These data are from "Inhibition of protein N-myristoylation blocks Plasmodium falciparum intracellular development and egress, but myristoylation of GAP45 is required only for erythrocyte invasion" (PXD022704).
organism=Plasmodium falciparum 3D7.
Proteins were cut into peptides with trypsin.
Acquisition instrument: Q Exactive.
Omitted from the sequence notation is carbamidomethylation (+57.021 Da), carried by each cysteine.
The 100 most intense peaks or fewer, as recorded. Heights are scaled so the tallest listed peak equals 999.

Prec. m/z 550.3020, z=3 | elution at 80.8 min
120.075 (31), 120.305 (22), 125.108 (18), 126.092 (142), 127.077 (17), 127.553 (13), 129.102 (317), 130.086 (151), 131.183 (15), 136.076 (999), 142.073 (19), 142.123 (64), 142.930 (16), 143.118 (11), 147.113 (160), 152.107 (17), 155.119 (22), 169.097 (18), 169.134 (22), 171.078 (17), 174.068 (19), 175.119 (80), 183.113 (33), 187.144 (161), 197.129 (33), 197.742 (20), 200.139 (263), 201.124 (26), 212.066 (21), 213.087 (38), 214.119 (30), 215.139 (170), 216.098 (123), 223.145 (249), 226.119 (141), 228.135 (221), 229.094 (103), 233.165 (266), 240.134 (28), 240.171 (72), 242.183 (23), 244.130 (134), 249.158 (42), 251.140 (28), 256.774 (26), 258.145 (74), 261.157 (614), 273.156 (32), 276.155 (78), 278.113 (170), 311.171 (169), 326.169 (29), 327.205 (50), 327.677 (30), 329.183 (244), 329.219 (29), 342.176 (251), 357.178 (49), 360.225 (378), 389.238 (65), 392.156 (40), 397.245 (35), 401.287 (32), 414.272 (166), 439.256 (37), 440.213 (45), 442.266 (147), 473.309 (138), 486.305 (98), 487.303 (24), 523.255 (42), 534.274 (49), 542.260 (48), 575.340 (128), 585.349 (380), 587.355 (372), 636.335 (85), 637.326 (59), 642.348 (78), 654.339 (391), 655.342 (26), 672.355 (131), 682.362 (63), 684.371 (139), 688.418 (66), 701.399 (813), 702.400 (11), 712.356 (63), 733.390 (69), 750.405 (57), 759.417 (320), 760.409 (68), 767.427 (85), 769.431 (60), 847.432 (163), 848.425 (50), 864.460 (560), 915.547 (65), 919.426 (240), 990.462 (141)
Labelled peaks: 147.113 y1+ +K; 261.157 y2+ +N; 360.225 y3+ +V; 473.309 y4+ +L; 587.355 y5+ +N; 701.399 y6+ +N; 864.460 y7+ +Y; 215.139 b2+ +LT; 329.183 b3+ +N; 442.266 b4+ +I; 672.355 b6+ +ET; 129.102 y1-H2O+; 130.086 y1-NH3+; 244.130 y2-NH3+; 684.371 y6-NH3+; 847.432 y7-NH3+; 197.129 b2-H2O+; 311.171 b3-H2O+; 767.427 b7-H2O+; 187.144 a2+; 414.272 a4+; 200.139 internal-NI-CO; 214.119 internal-VN; 216.098 internal-TN; 228.135 internal-NI; 229.094 internal-NN; 278.113 internal-YN; 327.205 internal-NLV; 342.176 internal-NNL; 357.178 internal-NIE; 392.156 internal-YNN; 136.076 Imm-Y; 702.400 y6+ M+1
Putative peptide: LTNIETLYNNLVNK
Confidence in the match: very high
Modified residues: none
Theoretical neutral mass: 1647.8832 Da
Precursor mass error: +0.6 ppm
Bonds covered: 11 of 13
Organism: Plasmodium falciparum
Measured neutral mass: 1647.884 Da
Termini: one end was not made by the enzyme
Stretches of unproven order: L1-T2, E5-T6